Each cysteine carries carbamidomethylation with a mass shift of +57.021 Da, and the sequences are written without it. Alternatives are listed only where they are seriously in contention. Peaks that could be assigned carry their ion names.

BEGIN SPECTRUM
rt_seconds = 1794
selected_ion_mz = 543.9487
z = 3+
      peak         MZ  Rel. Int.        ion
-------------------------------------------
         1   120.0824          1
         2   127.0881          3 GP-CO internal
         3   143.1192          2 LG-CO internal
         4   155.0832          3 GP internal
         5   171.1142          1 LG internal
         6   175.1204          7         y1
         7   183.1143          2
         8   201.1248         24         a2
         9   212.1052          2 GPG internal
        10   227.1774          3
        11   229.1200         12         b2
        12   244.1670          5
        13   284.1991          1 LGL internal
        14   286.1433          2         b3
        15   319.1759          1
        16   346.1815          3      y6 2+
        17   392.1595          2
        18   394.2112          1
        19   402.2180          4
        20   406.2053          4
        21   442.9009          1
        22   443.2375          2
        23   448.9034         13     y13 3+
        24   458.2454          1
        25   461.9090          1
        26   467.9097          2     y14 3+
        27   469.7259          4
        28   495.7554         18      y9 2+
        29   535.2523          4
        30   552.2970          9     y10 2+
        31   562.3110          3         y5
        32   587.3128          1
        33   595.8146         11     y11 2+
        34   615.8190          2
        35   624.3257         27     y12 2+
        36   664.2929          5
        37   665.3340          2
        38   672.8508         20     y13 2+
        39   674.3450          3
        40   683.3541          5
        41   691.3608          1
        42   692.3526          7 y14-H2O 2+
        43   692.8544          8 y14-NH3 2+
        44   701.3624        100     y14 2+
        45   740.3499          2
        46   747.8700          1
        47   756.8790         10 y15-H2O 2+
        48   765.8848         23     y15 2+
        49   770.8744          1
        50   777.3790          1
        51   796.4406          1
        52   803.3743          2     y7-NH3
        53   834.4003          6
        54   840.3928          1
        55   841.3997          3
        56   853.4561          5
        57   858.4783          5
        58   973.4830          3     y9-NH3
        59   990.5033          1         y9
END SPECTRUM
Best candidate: VEGPGSLGLEESGSRR - almost certain, 99%
PTMs: none
Molecular formula: C66H112N22O26
Precursor mass error: +7.6 ppm
Intensity explained: 79%
Bonds covered: 10 of 15
Residues the ladder does not order: G8-E10, S12-R15

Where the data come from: Organism: Homo sapiens. Enzyme: trypsin. Fragmented by HCD.